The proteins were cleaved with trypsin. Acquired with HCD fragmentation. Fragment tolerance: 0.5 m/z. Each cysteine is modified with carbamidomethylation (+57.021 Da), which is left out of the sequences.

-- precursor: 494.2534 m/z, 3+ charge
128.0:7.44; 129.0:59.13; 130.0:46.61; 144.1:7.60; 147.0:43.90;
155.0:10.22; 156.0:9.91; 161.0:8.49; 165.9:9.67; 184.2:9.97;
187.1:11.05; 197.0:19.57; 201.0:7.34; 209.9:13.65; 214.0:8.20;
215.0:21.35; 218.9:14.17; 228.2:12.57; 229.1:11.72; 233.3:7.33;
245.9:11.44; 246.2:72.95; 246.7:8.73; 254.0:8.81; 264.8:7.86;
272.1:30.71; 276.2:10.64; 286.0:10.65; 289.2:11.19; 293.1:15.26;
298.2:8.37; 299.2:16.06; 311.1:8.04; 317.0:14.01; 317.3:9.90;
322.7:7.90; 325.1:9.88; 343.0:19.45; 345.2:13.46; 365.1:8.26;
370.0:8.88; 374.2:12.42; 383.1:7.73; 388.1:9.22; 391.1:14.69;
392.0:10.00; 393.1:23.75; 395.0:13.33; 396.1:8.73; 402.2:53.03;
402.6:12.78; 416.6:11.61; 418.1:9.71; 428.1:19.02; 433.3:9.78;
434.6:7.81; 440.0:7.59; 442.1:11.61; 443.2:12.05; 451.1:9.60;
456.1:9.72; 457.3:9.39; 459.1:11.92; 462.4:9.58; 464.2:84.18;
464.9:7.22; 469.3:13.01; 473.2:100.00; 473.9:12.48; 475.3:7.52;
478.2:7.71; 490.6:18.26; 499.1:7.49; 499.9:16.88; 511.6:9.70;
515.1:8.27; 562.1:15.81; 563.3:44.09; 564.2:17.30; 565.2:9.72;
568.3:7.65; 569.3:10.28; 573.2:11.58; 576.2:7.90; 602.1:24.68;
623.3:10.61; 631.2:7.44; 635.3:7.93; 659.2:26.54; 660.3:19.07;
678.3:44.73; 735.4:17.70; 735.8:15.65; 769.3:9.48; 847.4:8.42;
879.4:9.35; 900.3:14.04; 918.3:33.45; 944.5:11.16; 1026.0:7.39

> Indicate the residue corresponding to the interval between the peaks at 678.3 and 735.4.
Here the gap is 57.1, a match for glycine (G) with its residue mass of 57.0.

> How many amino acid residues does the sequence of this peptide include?
Number of residues: 14.

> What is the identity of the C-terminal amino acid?
Lysine, i.e. K.

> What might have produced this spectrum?
KCLAEGSGDVAFVK
Match probability: 99%
Close rivals: none

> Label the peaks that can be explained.
ion	m/z
y1-H2O	129.0
y1	147.0
y2	246.2
b2-NH3	272.1
b2	289.2
y3 or b8-H2O++	393.1
b3 or b8++	402.2
y9++	440.0
y4	464.2
b4	473.2
y5	563.3
y5 isotope	564.2
b6	659.2
y6	678.3
y7	735.4
y9	879.4
b9-H2O	900.3
b9	918.3

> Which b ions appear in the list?
b2, b4, b6 and b9.

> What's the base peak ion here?
m/z 473.2 is due to b4, that is, the first 4 residues (KCLA), charge 1+.

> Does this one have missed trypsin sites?
1 in total, after K1.